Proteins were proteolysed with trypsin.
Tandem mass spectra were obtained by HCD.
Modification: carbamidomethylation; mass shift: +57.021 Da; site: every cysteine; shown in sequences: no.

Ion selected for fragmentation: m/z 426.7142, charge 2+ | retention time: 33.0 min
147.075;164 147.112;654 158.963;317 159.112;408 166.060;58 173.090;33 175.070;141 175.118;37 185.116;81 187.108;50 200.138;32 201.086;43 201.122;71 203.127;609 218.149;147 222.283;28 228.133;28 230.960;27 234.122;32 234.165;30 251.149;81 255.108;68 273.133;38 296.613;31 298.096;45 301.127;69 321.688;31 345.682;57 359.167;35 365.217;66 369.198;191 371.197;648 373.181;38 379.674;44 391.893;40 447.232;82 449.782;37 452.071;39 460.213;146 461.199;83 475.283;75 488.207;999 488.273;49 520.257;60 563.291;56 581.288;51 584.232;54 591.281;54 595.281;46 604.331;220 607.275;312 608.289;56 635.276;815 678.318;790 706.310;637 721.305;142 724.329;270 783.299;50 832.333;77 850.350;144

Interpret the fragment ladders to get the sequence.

The precursor has m/z 426.7142 and charge 2+, which gives a neutral mass of 851.414 Da.

y ions in order from the C-terminus, measured from water plus a proton (19.018):
y1 147.112: +128.094 = K
y2 218.149: +71.037 = A
y3 365.217: +147.068 = F
y5 581.288: +216.071 = possibly D + T, or E + S (order not shown)
MH+ - last y ion: 271.13 = possibly D + R (order not shown)

From the N-terminus, the b series, with one proton (1.007) as its origin:
b(n) 359.167: +358.160 = a gap of unknown composition
b(n) 488.207: +129.040 = E
b(n) 635.276: +147.069 = F
b(n) 706.310: +71.034 = A
Going from the last b ion to the whole peptide (MH+ minus water): 128.10 = K

Joining the ladders at b 359.167 and y 581.288: 87.03 = S

These steps get as far as [gap 271.13]SEFAK, leaving the gaps open.

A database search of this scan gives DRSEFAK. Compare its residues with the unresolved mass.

271.13: DR, 271.128 by calculation
Peptide mass: 851.414 Da (calculated).

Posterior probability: 99%
Identified fragments: y1 = 147.112; y2-H2O = 200.138; y2-NH3 = 201.122; y2 = 218.149; b2-NH3 = 255.108; b3 = 359.167; y3 = 365.217; y6++ = 369.198; int RSE = 373.181; a4 = 460.213; b4 = 488.207; y5 = 581.288; b5 = 635.276; a6 = 678.318; b6 = 706.310